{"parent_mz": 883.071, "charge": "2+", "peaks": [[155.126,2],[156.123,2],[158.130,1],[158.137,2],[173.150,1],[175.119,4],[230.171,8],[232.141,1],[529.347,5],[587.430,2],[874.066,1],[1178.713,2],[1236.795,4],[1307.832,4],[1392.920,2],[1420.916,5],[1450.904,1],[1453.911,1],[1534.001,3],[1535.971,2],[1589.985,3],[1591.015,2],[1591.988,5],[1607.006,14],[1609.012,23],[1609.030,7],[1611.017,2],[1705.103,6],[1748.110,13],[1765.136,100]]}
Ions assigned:
- precursor, 1765.14
- whole tag, 230.17
- b(6), 1420.92
- y(5), 529.35
- y(1), 175.12
- b(4), 1236.80
- b(5), 1307.83
- b(7), 1534.00
- b(1), 587.43
- a(6), 1392.92
- y(8), 1178.71
- b(8), 1591.02
- precursor-H2O(2+), 874.07
- y(2), 232.14
Peptide: [+229.1629]-K[+229.1629]YK[+229.1629]EALLGR
Confidence in the match: 90%
Modifications: a TMT 6/10/11-plex tag on the N-terminus, a TMT 6/10/11-plex tag on K1 and a TMT 6/10/11-plex tag on K3
Elemental formula: C73[13C]12H144N17[15N]3O19
Share of listed intensity explained: 63%
Bonds covered: 6 of 8
Observed mass: 1764.127 Da
Residues whose order the peaks leave open: Y2-E4

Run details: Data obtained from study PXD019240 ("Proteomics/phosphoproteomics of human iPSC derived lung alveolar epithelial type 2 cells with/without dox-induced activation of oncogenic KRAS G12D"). The sample was sourced from Homo sapiens. Conditions of this sample: strain: iPSC line with NKX2-1 GFP and SFTPC tdTomato reporters; material: iPSC-derived alveolar epithelial type 2 cells; genotype: doxycycline-inducible KRAS G12D in AAVS1; extract: whole proteome; tmt mix: doxycycline vs vehicle. The peptides come from proteins digested with trypsin. Measured on Q Exactive HF-X. Fragment m/z values are singly charged equivalents where a charge could be assigned, and as recorded otherwise.